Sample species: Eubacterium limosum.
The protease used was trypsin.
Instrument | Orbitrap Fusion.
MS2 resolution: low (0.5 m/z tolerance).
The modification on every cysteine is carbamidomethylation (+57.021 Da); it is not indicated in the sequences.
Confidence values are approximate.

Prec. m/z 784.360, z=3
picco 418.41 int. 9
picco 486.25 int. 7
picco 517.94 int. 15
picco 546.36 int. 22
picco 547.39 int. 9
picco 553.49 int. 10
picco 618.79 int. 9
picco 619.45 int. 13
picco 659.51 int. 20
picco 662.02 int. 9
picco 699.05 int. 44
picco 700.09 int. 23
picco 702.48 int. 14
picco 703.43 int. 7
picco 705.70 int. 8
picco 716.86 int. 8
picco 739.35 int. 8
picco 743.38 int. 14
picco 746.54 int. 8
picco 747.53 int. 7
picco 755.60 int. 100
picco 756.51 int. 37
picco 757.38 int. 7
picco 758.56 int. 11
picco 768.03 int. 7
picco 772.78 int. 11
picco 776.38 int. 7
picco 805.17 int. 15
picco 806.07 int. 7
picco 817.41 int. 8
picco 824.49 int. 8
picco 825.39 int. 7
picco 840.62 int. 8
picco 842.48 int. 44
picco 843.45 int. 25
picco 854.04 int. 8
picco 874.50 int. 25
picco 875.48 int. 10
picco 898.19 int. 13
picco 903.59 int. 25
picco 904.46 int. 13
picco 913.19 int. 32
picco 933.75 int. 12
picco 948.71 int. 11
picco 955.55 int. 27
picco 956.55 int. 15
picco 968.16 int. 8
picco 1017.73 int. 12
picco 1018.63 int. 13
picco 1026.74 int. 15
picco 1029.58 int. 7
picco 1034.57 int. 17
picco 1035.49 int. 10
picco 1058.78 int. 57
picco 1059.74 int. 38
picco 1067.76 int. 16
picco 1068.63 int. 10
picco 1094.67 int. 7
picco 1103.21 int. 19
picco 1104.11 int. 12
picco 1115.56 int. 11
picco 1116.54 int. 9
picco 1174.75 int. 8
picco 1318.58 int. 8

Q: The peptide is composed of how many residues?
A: Number of residues: 23.

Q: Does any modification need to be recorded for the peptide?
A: No, there is none to report.

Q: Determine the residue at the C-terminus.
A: K = lysine.

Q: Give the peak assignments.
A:
418.41  y(4)+
546.36  y(5)+
702.48  y(7)+
817.41  y(8)+
874.50  y(9)+
1034.57  y(10)+
517.94  y(10)++
553.49  y(11)++
618.79  y(12)++
699.05  y(13)++
755.60  y(14)++
805.17  y(15)++
840.62  y(16)++
898.19  y(17)++
933.75  y(18)++
1026.74  y(20)++
486.25  b(5)+
743.38  b(8)+
842.48  b(9)+
955.55  b(10)+
1115.56  b(11)+
659.51  b(13)++
739.35  b(14)++
768.03  b(15)++
854.04  b(17)++
903.59  b(18)++
1067.76  b(21)++
1103.21  b(22)++
746.54  y(14)-H2O++
824.49  b(9)-H2O+
1058.78  b(21)-H2O++
547.39  y(5)+ M+1
703.43  y(7)+ M+1
843.45  b(9)+ M+1
875.48  y(9)+ M+1
956.55  b(10)+ M+1
1035.49  y(10)+ M+1
1116.54  b(11)+ M+1

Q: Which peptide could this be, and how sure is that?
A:
1) GELGEADAVLCMACGDGVQTVAK: 0.99

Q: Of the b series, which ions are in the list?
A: b5, b8, b9, b10, b11, b13, b14, b15, b17, b18, b21 and b22.

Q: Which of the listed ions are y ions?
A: y4, y5, y7, y8, y9, y10, y11, y12, y13, y14, y15, y16, y17, y18 and y20.